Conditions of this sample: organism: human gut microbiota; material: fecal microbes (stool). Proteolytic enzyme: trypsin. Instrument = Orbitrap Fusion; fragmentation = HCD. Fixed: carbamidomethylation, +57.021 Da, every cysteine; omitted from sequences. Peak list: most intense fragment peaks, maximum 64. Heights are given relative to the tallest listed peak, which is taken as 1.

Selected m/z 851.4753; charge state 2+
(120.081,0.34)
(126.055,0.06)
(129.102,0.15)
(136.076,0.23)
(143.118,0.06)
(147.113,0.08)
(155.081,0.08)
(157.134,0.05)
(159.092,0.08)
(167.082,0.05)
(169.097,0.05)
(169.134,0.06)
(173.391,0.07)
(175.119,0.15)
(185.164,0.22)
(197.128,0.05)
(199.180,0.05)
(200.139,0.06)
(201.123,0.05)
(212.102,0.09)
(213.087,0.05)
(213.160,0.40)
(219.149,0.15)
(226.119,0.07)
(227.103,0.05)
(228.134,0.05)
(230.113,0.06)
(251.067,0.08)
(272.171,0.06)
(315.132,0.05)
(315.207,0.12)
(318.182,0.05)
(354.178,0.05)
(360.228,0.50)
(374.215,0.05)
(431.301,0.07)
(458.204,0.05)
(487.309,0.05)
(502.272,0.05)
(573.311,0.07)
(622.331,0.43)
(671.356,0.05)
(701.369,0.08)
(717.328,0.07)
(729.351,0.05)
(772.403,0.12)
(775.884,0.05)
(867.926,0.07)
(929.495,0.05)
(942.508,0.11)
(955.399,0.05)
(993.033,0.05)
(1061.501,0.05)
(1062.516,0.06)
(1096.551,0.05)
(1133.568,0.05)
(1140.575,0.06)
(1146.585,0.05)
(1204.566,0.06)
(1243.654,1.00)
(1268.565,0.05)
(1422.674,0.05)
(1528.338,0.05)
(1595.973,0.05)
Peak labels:
y1	175.119
y3	374.215
y4	502.272
y5	573.311
y6	701.369
y7	772.403
y9	942.508
y12	1243.654
y12(2+)	622.331
b2	213.160
b3	360.228
a2	185.164
int PG	155.081
int VP-CO	169.134
int VP	197.128
int FGL	318.182
F immonium	120.081
Peptide matches:
#1 VIFVPGFGLAQAQAQR (confidence 99%)
Molecular formula: C79H124N22O20
Calculated monoisotopic mass: 1700.9362 Da
Intensity explained: 55%
Cleavages seen: 10 of 15
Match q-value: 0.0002
Precursor neutral mass: 1700.936 Da
Stretches of unproven order: V1-I2, P5-F7, G8-L9, A14-Q15